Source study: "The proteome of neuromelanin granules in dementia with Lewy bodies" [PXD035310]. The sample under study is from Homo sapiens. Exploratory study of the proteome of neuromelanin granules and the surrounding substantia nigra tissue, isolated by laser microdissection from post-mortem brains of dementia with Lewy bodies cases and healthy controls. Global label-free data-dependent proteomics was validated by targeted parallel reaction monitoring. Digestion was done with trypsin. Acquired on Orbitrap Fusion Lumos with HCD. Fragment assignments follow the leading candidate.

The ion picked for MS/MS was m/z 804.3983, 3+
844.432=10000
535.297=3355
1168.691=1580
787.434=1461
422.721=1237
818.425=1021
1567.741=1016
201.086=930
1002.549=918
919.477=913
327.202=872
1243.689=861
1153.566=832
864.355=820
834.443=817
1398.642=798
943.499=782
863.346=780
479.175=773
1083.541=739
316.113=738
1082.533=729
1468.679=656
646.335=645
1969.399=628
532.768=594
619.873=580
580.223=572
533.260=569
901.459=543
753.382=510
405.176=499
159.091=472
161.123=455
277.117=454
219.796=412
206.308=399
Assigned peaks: {"159.091": "immonium W", "201.086": "internal AE", "316.113": "internal AED", "422.721": "y7^2", "479.175": "internal YAED", "532.768": "b9-18^2", "535.297": "b5", "646.335": "y5", "818.425": "b7", "844.432": "y7", "901.459": "b8-18", "919.477": "b8", "943.499": "y8", "1082.533": "b9", "1083.541": "b9 13C", "1153.566": "b10", "1468.679": "b13", "1567.741": "b14"}
First choice: [Carbamidomethyl]-HLGGIPWTYAEDAVPTLTPC[Carbamidomethyl]R
Reliability: very weak
Other contenders: H[Carbamidomethyl]LGGIPWTYAEDAVPTLTPC[Carbamidomethyl]R (very weak)
Neutral mass: 2410.173 Da